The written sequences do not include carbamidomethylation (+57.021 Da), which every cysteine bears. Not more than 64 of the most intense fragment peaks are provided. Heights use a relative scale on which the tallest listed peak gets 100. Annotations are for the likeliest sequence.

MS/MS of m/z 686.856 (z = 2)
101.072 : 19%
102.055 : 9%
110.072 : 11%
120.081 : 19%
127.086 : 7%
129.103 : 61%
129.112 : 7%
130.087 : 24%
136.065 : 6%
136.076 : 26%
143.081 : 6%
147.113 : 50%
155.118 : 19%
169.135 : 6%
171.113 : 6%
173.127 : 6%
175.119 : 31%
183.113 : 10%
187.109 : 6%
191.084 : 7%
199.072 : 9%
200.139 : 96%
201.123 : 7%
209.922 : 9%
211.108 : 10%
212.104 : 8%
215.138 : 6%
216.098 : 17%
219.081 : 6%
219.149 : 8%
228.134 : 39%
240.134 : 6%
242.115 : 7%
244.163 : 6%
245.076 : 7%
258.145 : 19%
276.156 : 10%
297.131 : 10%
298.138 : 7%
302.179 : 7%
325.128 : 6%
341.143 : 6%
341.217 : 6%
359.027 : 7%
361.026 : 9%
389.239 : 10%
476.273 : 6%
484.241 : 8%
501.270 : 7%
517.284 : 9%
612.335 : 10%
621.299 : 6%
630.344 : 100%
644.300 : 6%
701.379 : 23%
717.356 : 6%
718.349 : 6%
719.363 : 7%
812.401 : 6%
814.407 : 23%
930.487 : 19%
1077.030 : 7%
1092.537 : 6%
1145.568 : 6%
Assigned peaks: y1 = 147.113 | y2 = 276.156 | y3 = 389.239 | y4 = 476.273 | y6 = 630.344 | y7 = 701.379 | y9 = 930.487 | y11 = 1145.568 | b2 = 228.134 | y1-H2O = 129.103 | y1-NH3 = 130.087 | y2-H2O = 258.145 | y6-H2O = 612.335 | y8-NH3 = 812.401 | b2-NH3 = 211.108 | b3-NH3 = 298.138 | a2 = 200.139 | LS-CO internal = 173.127 | LS-H2O internal = 183.113 | LS internal = 201.123 | SQ internal = 216.098 | PGS internal = 242.115 | PGSLE internal = 484.241 | imm(Q) = 101.072 | imm(E) = 102.055
Sequence: NLSQTQAPGSLEK
Probability: 99%
PTMs: none
Theoretical neutral mass: 1371.6994 Da
Explained intensity: 62%
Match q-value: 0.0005
Organism: Phaeodactylum tricornutum
Measured neutral mass: 1371.697 Da

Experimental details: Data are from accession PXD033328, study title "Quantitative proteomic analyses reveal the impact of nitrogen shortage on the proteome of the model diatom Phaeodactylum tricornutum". Organism(s): Phaeodactylum tricornutum. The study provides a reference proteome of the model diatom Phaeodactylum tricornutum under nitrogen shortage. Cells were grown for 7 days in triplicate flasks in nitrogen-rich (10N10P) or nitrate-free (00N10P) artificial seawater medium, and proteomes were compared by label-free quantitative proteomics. Sample details: strain: Pt1 CCMP2561; material: cells; time: 7 days. The sample was digested using trypsin. The measurements used Q Exactive HF as the mass spectrometer and HCD for fragmentation.